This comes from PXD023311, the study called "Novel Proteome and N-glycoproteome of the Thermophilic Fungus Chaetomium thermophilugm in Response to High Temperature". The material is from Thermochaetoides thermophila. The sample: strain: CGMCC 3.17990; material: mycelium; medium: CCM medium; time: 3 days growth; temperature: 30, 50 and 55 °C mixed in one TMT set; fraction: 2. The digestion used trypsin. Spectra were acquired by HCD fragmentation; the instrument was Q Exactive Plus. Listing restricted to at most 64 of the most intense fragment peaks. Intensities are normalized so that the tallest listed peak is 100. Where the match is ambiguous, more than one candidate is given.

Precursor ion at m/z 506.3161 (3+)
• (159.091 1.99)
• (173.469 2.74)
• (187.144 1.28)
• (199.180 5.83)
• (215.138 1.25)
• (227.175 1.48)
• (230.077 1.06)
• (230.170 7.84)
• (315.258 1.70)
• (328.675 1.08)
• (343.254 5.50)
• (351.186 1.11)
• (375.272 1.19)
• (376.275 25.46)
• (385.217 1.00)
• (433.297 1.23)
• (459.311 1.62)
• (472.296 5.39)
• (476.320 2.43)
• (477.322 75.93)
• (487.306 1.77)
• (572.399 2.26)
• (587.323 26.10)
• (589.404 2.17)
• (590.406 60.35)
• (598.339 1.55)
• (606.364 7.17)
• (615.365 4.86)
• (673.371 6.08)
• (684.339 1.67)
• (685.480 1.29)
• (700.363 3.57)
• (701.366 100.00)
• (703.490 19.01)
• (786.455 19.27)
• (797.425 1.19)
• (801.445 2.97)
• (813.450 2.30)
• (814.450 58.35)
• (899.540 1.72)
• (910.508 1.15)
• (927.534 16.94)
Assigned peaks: y1+ +K(tmt) at 376.275, y2+ +T at 477.322, y3+ +I at 590.406, y4+ +L at 703.490, b1+ +(tmt)-I at 343.254, b2+ +E at 472.296, b3+ +D at 587.323, b4+ +N at 701.366, b5+ +I at 814.450, b6+ +L at 927.534, y2-H2O+ at 459.311, y3-H2O+ at 572.399, y4-H2O+ at 685.480, b4-NH3+ at 684.339, b5-NH3+ at 797.425, b6-NH3+ at 910.508, a1+ at 315.258, a4+ at 673.371, a5+ at 786.455, a6+ at 899.540, internal IT-CO at 187.144, internal IL-CO at 199.180, internal IT at 215.138, internal IL at 227.175, internal DN at 230.077, cleaved tag at 230.170
Best hit: (tmt)-IEDNILITK(tmt), secure
Modifications: a TMT 6/10/11-plex tag on the N-terminus and a TMT 6/10/11-plex tag on K9
Formula: C63[13C]8H123N13[15N]2O20
Theoretical neutral mass: 1515.9278 Da
Backbone bonds with an ion: 8 of 8
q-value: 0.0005
Protein match: Xaa-Pro aminopeptidase (CTHT_0021370, G0S3I4)
Location: 435-443
Observed mass: 1515.926 Da